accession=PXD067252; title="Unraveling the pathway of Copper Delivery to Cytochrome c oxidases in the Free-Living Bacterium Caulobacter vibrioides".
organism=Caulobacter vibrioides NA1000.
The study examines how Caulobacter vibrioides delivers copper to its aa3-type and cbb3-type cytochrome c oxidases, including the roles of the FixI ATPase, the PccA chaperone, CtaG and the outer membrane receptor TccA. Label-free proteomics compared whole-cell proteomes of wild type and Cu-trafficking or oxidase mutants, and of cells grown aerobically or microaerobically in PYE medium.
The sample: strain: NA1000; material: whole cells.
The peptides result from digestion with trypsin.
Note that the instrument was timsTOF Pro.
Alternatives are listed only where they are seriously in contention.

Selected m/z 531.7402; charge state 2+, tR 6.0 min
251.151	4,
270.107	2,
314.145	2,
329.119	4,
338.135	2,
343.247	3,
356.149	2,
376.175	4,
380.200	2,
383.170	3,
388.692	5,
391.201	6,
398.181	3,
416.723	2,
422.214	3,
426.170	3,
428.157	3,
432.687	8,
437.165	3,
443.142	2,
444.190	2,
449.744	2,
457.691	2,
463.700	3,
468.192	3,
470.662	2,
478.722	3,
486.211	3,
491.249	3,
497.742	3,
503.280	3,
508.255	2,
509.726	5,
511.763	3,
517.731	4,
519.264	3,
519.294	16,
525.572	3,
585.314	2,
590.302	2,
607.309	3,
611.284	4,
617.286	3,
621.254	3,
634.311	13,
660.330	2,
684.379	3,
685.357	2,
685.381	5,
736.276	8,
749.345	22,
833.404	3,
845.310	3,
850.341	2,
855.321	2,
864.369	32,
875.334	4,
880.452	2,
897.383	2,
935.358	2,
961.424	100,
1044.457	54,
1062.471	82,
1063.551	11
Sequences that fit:
1) TPDDDTRDK, probability 99%
Modified residues: none | Mass error: +3.1 ppm | Explained intensity: 56% | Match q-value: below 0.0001 | Observed mass: 1061.466 Da
Annotated peaks: y(7) 2+ 432.687, PDDD internal 443.142, y(4) 519.294, y(5)-NH3 617.286, y(5) 634.311, y(6) 749.345, y(7) 864.369, y(8) 961.424, precursor 1062.471